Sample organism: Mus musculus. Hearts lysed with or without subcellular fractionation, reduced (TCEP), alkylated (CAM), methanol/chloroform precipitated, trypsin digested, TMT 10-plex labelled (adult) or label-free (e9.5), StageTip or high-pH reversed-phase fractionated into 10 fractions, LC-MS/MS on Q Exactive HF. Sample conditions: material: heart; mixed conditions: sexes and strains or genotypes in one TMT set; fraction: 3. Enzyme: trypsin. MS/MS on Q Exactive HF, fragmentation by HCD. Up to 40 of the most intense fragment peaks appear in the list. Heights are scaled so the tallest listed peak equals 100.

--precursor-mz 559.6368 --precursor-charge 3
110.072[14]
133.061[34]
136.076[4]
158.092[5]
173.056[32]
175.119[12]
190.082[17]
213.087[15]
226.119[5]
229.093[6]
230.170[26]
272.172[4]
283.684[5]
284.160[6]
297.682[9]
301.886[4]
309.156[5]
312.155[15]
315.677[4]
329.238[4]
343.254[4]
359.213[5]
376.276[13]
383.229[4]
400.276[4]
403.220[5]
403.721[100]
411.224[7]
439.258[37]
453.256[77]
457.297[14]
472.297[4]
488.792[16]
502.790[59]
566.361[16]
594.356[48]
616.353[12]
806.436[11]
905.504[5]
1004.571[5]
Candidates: {"[TMT6plex]-VAGHPDVVINNAAGN": 0.99}
Chemical formula: C69[13C]4H118N21[15N]O23
Calculated mass: 1675.8845 Da
Mass error: +2.4 ppm
Bond coverage: 10 of 14
Protein: 2,4-dienoyl-CoA reductase [(3E)-enoyl-CoA-producing], mitochondrial (Decr1, Q9CQ62)
Residues: 134-148
Residues whose order the peaks leave open: P5-D6, I9-N10, N11-A13
Peak identities:
110.072,Imm-H
133.061,y1
173.056,y2-NH3
190.082,y2
213.087,int(PD)
229.093,int(NN)
230.170,tag ion
297.682,b4²⁺
312.155,int(PDV)
329.238,b1
400.276,b2
403.721,b6²⁺
411.224,int(PDVV)
453.256,b7²⁺
457.297,b3
502.790,b8²⁺
566.361,a4
594.356,b4
616.353,b10²⁺
806.436,b6
905.504,b7
1004.571,b8